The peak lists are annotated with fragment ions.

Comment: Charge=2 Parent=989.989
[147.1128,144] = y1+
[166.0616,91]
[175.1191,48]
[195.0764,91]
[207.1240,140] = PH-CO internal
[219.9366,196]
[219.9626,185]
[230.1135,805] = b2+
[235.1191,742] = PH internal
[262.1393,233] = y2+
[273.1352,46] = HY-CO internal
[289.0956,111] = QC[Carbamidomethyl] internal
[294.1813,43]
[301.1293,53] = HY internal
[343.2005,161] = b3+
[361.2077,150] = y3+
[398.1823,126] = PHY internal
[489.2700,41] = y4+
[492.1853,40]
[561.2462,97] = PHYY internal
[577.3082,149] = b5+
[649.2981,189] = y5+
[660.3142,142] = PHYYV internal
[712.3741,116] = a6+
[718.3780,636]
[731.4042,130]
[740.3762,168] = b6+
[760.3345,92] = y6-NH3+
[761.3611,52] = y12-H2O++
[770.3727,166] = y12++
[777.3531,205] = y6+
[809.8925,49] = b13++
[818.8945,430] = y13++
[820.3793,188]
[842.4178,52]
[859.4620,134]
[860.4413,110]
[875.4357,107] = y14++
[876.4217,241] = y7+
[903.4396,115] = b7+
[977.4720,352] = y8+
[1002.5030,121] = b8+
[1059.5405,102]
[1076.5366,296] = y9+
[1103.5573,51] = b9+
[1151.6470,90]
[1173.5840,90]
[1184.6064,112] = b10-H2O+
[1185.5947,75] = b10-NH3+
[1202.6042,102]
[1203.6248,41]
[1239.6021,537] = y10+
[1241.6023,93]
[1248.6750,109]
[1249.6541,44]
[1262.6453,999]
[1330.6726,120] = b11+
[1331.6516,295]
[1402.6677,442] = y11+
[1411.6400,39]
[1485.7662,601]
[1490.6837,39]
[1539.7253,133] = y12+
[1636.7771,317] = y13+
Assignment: TQLPHYYVTVQC[Carbamidomethyl]QVDK
Probability: 99%
Intensity explained: 62%
Bonds covered: 14 of 15
Observed mass: 1977.963 Da
Stretches of unproven order: T1-Q2

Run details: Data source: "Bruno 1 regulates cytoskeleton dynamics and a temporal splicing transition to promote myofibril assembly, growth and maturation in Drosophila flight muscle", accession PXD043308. The origin of the sample is Drosophila melanogaster. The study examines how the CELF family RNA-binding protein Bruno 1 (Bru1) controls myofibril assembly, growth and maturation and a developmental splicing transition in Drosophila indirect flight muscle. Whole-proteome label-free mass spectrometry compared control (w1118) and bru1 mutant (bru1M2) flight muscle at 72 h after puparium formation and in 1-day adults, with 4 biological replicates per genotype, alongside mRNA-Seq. The sample: material: flight muscle. Proteins were cut into peptides with trypsin. MS2 spectra: HCD, acquired on Q Exactive HF.